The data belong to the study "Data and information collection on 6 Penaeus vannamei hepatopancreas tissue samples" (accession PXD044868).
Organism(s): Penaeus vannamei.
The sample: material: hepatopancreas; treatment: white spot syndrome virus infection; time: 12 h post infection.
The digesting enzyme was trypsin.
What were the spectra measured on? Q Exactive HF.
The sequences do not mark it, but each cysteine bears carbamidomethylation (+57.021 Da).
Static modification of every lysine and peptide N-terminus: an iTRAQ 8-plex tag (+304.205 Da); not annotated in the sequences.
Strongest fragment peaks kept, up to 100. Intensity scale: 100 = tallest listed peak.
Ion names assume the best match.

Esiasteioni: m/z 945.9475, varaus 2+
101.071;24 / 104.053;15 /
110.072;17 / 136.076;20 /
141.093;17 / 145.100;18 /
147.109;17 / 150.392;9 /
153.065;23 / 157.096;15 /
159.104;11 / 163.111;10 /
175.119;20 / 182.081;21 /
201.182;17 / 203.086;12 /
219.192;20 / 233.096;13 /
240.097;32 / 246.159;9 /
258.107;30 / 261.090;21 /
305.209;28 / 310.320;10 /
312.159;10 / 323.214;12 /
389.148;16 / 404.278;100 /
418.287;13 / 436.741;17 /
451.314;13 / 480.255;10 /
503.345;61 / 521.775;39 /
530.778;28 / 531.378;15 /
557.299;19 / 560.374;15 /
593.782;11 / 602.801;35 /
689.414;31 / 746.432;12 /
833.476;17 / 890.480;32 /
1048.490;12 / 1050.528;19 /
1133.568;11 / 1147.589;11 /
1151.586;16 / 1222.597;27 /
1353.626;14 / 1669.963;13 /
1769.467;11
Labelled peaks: 182.081: y1 +Y, 404.278: b1 +V, 503.345: b2 +V, 560.374: b3 +G, 689.414: b4 +E, 746.432: b5 +G, 833.476: b6 +S, 890.480: b7 +G, 1050.528: b8 +C, 1151.586: b9 +T, 1222.597: b10 +A, 1353.626: b11 +M, 1133.568: b9-H2O, 389.148: internal MEQ, 101.071: immonium Q, 104.053: immonium M, 136.076: immonium Y, 305.209: intact tag
Top candidate: VVGEGSGCTAMEQVY
Est. probability: 0.99
Alternatives: none in contention
Monoisotopic mass: 1889.8806 Da
Precursor error: -0.1 ppm
Source protein: LIM zinc-binding domain-containing protein (C7M84_015033, A0A423SRT5)
Protein positions: 97-111
Measured neutral mass: 1889.880 Da
Specificity: one end was not made by the enzyme